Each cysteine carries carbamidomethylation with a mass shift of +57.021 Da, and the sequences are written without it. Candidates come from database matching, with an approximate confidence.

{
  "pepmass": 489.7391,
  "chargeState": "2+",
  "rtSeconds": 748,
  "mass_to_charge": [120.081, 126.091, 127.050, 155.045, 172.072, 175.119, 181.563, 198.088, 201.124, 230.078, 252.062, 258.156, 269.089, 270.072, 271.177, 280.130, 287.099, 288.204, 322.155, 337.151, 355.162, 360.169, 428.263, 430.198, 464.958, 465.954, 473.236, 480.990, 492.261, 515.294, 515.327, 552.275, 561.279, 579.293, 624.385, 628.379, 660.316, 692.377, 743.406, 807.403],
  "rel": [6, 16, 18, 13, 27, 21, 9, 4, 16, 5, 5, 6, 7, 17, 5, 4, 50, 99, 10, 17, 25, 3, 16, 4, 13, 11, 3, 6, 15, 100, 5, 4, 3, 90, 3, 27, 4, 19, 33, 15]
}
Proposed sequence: GNDISK[Acetyl]M[Oxidation]R
Estimated confidence: firm, 99%
Mods: acetylation on K6 and oxidation on M7
Molecular formula: C38H67N13O15S
Monoisotopic mass: 977.4600 Da
Explained intensity: 64%
Organism: Saccharomyces cerevisiae
Precursor neutral mass: 977.464 Da
Order not fixed by the main ion series: G1-N2
Fragment matches: 126.091 (immonium K(ac)-NH3), 155.045 (b2-NH3), 172.072 (b2), 175.119 (y1), 258.156 (y2-CH4SO), 269.089 (b3-H2O), 270.072 (b3-NH3), 287.099 (b3), 322.155 (y2), 428.263 (y3-CH4SO), 492.261 (y3), 515.294 (y4-CH4SO), 561.279 (y4-H2O), 579.293 (y4), 628.379 (y5-CH4SO), 692.377 (y5), 743.406 (y6-CH4SO), 807.403 (y6)

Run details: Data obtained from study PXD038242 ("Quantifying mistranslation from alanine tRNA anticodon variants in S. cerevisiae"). The sample is from Saccharomyces cerevisiae. The digestion used trypsin. How were the spectra acquired? On Orbitrap Eclipse, using HCD.